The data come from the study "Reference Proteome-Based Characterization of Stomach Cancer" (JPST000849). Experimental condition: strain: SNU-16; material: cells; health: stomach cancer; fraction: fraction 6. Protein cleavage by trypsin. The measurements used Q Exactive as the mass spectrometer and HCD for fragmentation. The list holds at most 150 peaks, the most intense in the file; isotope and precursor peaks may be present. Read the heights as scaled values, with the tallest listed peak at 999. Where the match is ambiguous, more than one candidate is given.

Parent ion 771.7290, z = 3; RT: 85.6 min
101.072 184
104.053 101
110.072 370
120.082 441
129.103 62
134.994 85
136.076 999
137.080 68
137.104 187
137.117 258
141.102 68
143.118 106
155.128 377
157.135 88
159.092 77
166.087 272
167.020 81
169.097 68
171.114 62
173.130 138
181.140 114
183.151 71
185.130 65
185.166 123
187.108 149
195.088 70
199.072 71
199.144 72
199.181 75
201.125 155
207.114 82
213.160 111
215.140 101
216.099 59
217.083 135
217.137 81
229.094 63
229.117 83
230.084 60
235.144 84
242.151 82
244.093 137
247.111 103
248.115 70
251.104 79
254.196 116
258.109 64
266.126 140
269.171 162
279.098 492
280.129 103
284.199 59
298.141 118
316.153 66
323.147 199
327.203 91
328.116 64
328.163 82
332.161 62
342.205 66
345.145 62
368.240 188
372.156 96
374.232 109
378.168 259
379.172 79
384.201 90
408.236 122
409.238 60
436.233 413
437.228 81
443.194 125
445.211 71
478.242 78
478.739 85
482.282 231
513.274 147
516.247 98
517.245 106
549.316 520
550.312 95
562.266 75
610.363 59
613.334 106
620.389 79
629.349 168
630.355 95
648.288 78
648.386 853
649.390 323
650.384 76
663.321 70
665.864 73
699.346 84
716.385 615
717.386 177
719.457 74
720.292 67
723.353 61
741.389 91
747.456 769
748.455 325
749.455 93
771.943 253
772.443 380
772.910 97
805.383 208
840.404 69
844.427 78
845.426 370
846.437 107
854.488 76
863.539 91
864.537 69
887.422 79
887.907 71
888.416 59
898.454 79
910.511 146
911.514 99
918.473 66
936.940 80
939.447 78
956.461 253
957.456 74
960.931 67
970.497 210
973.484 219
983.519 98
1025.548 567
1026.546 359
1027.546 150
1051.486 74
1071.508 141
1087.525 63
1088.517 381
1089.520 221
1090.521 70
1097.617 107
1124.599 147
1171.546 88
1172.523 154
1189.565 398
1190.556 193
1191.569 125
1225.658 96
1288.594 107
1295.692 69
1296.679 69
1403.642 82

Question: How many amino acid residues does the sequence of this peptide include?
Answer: Length: 21 residues.

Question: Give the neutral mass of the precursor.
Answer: It is 2312.165 Da, since (m/z − 1.00728) × 3 gives that value.

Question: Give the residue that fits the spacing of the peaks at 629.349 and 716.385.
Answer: They sit 87.036 apart, and that matches serine (S) (residue mass 87.032).

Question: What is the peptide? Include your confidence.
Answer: GAHGIIVVYDVTDQESFNNVK[Label:13C(6)15N(2)] (prob. 99%)

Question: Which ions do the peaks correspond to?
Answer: 101.072 a2, 110.072 H immonium, 120.082 F immonium, 136.076 Y immonium, 137.080 Y immonium iso1, 137.117 y1-H2O, 143.118 internal GI-CO, 155.128 y1, 171.114 internal GI, 173.130 internal VT-CO, 185.166 internal IV-CO, 195.088 internal HG, 199.072 internal TD-H2O, 199.144 internal VV, 201.125 internal VT, 213.160 internal IV, 216.099 internal DQ-CO, 217.083 internal TD, 229.094 internal NN, 244.093 internal DQ, 251.104 internal YD-CO, 254.196 y2, 258.109 internal QE, 266.126 b3, 279.098 internal YD, 284.199 internal GII, 298.141 internal DVT-H2O, 316.153 internal DVT, 323.147 b4, 328.163 internal NNV, 368.240 y3, 374.232 b8++, 378.168 internal VYD, 379.172 internal VYD iso1, 408.236 a5, 409.238 a5 iso1, 436.233 b5, 478.242 y8-H2O++, 478.739 y8-NH3++, 482.282 y4, 513.274 b10++, 549.316 b6, 613.334 b12++, 620.389 a7, 629.349 y5, 630.355 y5 iso1, 648.386 b7, 649.390 b7 iso1, 699.346 y6-NH3, 716.385 y6, 717.386 y6 iso1, 719.457 a8, 747.456 b8, 748.455 b8 iso1, 749.455 b8 iso2, 845.426 y7, 846.437 y7 iso1, 910.511 b9, 911.514 b9 iso1, 956.461 y8-NH3, 973.484 y8, 1025.548 b10, 1026.546 b10 iso1, 1027.546 b10 iso2, 1071.508 b20-NH3++, 1088.517 y9, 1089.520 y9 iso1, 1090.521 y9 iso2, 1124.599 b11, 1171.546 y10-H2O, 1172.523 y10-NH3, 1189.565 y10, 1225.658 b12, 1403.642 y12

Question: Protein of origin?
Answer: Ras-related protein Rab-1A (RAB1A, P62820), residues 83 to 103.

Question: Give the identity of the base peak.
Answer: m/z 136.076 corresponds to Y immonium, i.e. the immonium ion of tyrosine.